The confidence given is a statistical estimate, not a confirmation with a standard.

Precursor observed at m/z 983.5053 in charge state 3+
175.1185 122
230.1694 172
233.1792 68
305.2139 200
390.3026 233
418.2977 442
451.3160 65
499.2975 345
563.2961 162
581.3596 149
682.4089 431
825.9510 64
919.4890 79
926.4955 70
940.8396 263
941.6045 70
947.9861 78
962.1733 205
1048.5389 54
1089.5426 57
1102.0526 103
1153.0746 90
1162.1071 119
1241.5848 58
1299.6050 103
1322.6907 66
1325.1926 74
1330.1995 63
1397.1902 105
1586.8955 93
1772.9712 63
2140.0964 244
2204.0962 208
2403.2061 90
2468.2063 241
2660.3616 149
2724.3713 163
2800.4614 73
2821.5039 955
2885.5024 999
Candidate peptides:
  (+304.21)-IYTPM(+15.99)EYK(+304.21)GELASYDM(+15.99)QLR: 0.90
Modifications: a TMTpro tag on the N-terminus, oxidation on M5, a TMTpro tag on K8 and oxidation on M16; Elemental formula: C119[13C]14H208N26[15N]4O40S2; Theoretical neutral mass: 2947.4957 Da; Precursor error: -0.5 ppm; Bonds covered: 8 of 18; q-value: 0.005; From protein: Isocitrate dehydrogenase [NAD] subunit, mitochondrial (Idh3b, Q91VA7); Residues whose order the peaks leave open: P4-M5, E6-K8, E10-D15, M16-L18
Peaks accounted for: b1 = 418.2977; b3 = 682.4089; y4-64 = 499.2975; a1 = 390.3026; precursor-64^3 = 962.1733; whole tag = 305.2139; y4 = 563.2961; b2 = 581.3596; y1 = 175.1185; b8-64 = 1586.8955; b5 = 926.4955; b8^2 = 825.9510; b10-64 = 1772.9712; y10 = 1241.5848; y9-64 = 1048.5389

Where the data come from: The sample derives from Mus musculus. Experimental condition: strain: C57BL/6J; genotype: wild type; mixed in run: ages 6, 15, 24 and 30 months. Digestion was done with trypsin. The spectra were recorded on Orbitrap Fusion Lumos.